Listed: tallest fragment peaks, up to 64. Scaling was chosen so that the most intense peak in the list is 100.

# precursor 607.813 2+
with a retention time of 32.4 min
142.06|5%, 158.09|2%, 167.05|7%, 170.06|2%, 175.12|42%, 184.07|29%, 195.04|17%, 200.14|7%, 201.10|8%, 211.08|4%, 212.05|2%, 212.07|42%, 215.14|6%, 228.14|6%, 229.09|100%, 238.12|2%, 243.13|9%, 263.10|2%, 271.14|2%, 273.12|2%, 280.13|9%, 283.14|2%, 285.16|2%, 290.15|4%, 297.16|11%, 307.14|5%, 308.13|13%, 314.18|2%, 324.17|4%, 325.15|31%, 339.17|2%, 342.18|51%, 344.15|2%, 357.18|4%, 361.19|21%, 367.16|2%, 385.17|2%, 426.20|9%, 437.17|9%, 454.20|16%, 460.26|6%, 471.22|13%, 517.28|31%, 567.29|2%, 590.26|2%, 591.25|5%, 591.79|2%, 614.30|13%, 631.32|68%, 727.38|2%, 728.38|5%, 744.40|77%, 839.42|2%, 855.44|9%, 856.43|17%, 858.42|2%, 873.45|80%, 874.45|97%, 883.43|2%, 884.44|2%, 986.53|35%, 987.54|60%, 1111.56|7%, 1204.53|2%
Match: NNLEINGVADR
Probability: 99%
Lower-ranked matches: none close
Explained intensity: 68%
Protein: tRNA wybutosine-synthesizing protein 2 homolog (TRMT12, Q53H54)
Precursor neutral mass: 1213.611 Da
Stretches of unproven order: none
Peaks accounted for: 158.09 y1-NH3, 175.12 y1, 200.14 internal-NL-CO, 201.10 a2, 211.08 b2-H2O, 212.07 b2-NH3, 215.14 internal-LE-CO, 228.14 internal-NL, 229.09 b2, 243.13 internal-LE, 271.14 internal-NGV, 273.12 y2-NH3, 285.16 internal-ING, 290.15 y2, 314.18 a3, 324.17 b3-H2O, 325.15 b3-NH3, 339.17 internal-NLE-H2O, 342.18 b3, 344.15 y3-NH3, 357.18 internal-NLE, 361.19 y3, 454.20 b4-NH3, 460.26 y4, 471.22 b4, 517.28 y5, 567.29 b5-NH3, 614.30 y6-NH3, 631.32 y6, 727.38 y7-NH3, 744.40 y7, 855.44 y8-H2O, 873.45 y8, 986.53 y9

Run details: The sample was sourced from Homo sapiens. Cleavage enzyme: trypsin. Method used for fragmentation: HCD.